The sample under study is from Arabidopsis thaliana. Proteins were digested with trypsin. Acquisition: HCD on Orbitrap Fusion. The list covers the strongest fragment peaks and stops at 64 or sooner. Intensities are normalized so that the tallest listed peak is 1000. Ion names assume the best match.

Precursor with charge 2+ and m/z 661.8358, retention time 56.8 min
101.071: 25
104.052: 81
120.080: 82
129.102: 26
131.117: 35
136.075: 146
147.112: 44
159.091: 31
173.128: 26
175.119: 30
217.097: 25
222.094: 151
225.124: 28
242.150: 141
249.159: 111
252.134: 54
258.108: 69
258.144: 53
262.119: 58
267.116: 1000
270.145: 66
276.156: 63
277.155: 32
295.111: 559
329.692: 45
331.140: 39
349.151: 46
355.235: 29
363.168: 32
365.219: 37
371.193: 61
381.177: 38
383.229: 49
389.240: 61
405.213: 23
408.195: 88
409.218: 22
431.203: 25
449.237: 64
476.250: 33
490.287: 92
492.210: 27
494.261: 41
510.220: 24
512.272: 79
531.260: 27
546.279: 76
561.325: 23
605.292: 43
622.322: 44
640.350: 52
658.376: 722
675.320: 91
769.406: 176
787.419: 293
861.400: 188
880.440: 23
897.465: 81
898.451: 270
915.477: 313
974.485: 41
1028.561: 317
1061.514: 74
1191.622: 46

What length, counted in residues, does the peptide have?
Residue count: 11.

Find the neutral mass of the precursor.
A neutral mass of 1321.657 Da follows from (m/z − 1.00728) × 2.

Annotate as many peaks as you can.
147.112 y(1)
276.156 y(2)
389.240 y(3)
490.287 y(4)
561.325 y(5)
658.376 y(6)
329.692 y(6)^2
787.419 y(7)
915.477 y(8)
1028.561 y(9)
1191.622 y(10)
295.111 b(2)
408.195 b(3)
129.102 y(1)-H2O
258.144 y(2)-H2O
769.406 y(7)-H2O
897.465 y(8)-H2O
898.451 y(8)-NH3
449.237 y(8)-H2O^2
267.116 a(2)
242.150 int IQ
249.159 int YI-CO
252.134 int PAT-H2O
258.108 int QE
270.145 int PAT
277.155 int YI
371.193 int IQE
383.229 int PATI
405.213 int YIQ
512.272 int PATIE
101.071 Imm-Q
104.052 Imm-M
136.075 Imm-Y

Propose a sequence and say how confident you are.
MYIQEPATIEK
Confidence: 0.99

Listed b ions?
b2 and b3.

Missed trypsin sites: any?
No, none.

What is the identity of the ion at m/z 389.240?
m/z 389.240 = y(3); the last 3 residues (IEK), charge 1+.

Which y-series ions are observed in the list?
y1, y2, y3, y4, y5, y6, y7, y8, y9 and y10.